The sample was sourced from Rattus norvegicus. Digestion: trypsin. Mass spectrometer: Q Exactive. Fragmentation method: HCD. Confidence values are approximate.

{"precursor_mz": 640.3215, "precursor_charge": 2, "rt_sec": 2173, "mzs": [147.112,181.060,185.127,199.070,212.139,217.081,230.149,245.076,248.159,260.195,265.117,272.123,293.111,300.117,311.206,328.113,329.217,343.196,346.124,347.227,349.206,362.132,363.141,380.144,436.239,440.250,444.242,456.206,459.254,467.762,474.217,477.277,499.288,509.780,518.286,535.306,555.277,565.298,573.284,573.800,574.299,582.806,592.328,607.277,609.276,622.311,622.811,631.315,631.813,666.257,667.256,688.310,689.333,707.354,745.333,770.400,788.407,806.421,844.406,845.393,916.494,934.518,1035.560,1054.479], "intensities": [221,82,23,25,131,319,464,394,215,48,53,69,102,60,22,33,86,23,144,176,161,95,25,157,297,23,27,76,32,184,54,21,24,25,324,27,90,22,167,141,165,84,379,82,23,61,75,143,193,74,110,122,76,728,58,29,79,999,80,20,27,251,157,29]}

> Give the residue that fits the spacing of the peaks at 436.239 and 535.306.
The spacing of 99.067 matches valine (V), whose residue mass is 99.068.

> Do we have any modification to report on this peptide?
No reportable modification.

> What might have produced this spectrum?
* DETKVDGVSTTK (confidence 99%)

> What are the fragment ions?
806.421 [y8] | 707.354 [y7] | 230.149 [y2-H2O] | 245.076 [b2] | 592.328 [y6] | 518.286 [y10²⁺] | 217.081 [a2] | 436.239 [y4] | 934.518 [y9] | 147.112 [y1] | 248.159 [y2] | 631.813 [prec-NH3²⁺] | 467.762 [y9²⁺] | 573.284 [b5] | 574.299 [y11-H2O²⁺ isotope] | 349.206 [y3] | 1035.560 [y10] | 346.124 [b3] | 631.315 [prec-H2O²⁺] | 573.800 [y11-H2O²⁺] | 688.310 [b6] | 555.277 [b5-H2O] | 329.217 [internal TKV] | 582.806 [y11²⁺] | 844.406 [b8] | 788.407 [y8-H2O] | 456.206 [b4-H2O] | 272.123 [internal VDG] | 745.333 [b7] | 474.217 [b4] | 328.113 [b3-H2O] | 535.306 [y5] | 444.242 [internal TKVD] | 343.196 [internal KVD] | 311.206 [internal TKV-H2O]

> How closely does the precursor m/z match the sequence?
The calculated m/z comes out at 640.3224, for an error of -1.5 ppm.

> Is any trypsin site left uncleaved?
The number of missed sites is 1: after K4.

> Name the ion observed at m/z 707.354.
The ion at m/z 707.354 is y7, corresponding to the last 7 residues (DGVSTTK), charge 1+.